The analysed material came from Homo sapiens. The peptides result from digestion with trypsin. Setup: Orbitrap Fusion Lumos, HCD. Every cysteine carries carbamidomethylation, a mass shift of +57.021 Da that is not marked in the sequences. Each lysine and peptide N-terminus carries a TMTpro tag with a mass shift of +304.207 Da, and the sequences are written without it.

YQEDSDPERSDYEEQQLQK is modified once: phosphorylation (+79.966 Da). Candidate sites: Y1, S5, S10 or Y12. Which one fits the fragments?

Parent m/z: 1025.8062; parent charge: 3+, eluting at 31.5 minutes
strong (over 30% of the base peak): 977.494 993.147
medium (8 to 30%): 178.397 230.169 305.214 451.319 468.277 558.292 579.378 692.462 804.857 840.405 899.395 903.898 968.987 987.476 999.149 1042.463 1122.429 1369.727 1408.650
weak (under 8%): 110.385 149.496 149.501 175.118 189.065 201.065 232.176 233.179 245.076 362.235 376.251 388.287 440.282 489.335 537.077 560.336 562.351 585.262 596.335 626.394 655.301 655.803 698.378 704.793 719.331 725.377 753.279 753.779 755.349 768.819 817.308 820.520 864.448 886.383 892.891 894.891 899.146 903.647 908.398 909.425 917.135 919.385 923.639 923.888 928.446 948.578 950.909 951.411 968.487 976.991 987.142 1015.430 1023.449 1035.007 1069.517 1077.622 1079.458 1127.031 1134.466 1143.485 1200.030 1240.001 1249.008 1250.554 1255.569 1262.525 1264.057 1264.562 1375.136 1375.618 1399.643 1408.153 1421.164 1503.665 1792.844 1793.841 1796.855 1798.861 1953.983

The site that agrees with b1 at 468.277, b3 at 725.377 and b4 at 840.405 is S5 and not Y1. Agreement with y13 2+ at 977.494, y14 2+ at 1035.007 and b6 at 1122.429 is found for S5 but not for S10. With the modification on S5 there is a fit to y13 2+ at 977.494, b6 at 1122.429 and y8 at 1369.727; with it on Y12 there is not. The modified residue is S5: YQEDS[Phospho]DPERSDYEEQQLQK.

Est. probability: 0.99
Annotated peaks:
451.319  y1 +K
579.378  y2 +Q
692.462  y3 +L
820.520  y4 +Q
948.578  y5 +Q
1077.622  y6 +E
1369.727  y8 +YE
864.448  y11 2+ +RSD
1953.983  y13 +PE
977.494  y13 2+
1035.007  y14 2+ +D
468.277  b1 +Y
596.335  b2 +Q
725.377  b3 +E
840.405  b4 +D
1122.429  b6 +S[Phospho]D
562.351  y2-NH3
968.487  y13-H2O 2+
968.987  y13-NH3 2+
1069.517  y15-H3PO4 2+
1127.031  y16-H3PO4 2+
909.425  b5-H3PO4
1250.554  b8-H3PO4
804.857  b11-H3PO4 2+
886.383  b12-H3PO4 2+
950.909  b13-H3PO4 2+
1015.430  b14-H3PO4 2+
1079.458  b15-H3PO4 2+
1143.485  b16-H3PO4 2+
1200.030  b17-H3PO4 2+
1264.057  b18-H3PO4 2+
440.282  a1
993.147  prec-H3PO4 3+
245.076  internal ED
585.262  internal PERSD
305.214  intact tag
951.411  b13-H3PO4 2+ isotope
1264.562  b18-H3PO4 2+ isotope